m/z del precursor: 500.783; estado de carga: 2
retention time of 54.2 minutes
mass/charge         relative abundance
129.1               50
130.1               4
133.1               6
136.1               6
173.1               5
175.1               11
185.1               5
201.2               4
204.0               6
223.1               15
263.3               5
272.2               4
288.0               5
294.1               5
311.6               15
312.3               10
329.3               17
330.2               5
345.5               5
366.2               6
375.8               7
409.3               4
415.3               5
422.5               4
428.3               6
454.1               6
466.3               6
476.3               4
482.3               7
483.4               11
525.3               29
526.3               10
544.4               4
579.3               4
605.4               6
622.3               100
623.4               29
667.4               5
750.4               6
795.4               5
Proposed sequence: SYKPPVPGR
Match probability: 0.99
Alternatives: none close
Chemical formula: C46H73N13O12 | Bonds covered: 6 of 8 | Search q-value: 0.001 | Measured neutral mass: 999.551 Da
Ions assigned: 622.3 y6 | 623.4 y6 M+1 | 525.3 y5 | 329.3 y3 | 311.6 y6 2+ | 223.1 a2 | 175.1 y1 | 526.3 y5 M+1 | 375.8 y7 2+ | 136.1 immonium Y | 750.4 y7 | 428.3 y4 | 263.3 y5 2+ | 476.3 b4

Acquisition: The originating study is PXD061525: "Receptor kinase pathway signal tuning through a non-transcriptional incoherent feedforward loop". Sample: Arabidopsis thaliana. Enzyme: trypsin. The instrument was Orbitrap Fusion. The fragment scans are low resolution (about ±0.5 m/z).